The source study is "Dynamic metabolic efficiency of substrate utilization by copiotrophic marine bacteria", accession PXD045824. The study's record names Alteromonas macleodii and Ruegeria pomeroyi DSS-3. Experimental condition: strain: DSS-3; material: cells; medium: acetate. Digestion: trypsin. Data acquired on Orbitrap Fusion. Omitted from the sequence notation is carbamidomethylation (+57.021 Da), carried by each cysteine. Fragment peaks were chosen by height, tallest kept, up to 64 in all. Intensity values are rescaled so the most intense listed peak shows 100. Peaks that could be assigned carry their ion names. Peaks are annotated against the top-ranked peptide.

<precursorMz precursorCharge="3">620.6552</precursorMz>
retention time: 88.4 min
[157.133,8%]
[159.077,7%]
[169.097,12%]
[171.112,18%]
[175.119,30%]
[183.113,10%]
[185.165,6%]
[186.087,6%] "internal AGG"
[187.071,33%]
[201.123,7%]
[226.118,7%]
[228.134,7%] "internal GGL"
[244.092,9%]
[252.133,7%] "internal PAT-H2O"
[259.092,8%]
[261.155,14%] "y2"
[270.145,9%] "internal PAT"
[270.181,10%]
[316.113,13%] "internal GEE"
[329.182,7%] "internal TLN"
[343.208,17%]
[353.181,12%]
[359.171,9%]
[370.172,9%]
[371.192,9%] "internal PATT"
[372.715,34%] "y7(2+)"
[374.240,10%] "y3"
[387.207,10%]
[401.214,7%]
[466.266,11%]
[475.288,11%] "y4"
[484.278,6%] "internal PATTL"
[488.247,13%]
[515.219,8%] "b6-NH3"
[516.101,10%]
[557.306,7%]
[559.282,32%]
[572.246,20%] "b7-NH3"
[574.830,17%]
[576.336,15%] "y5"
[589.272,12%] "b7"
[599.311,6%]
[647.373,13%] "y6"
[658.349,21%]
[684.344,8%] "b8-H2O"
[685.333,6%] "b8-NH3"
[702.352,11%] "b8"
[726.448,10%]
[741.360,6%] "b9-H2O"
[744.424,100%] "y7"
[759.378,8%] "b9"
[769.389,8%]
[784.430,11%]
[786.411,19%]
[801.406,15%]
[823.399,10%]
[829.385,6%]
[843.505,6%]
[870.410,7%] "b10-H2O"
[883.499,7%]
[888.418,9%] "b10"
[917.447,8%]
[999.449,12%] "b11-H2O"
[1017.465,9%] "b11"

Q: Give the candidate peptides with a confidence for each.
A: {"QAGFAGGLGEEVPATTLNK": 0.99}
Probably mixed in: GEGLVNIVDPAR [z=2] - y1 175.119, b2 187.071, b3 244.092, y3 343.208, y5 557.306, y7 784.430, y8 883.499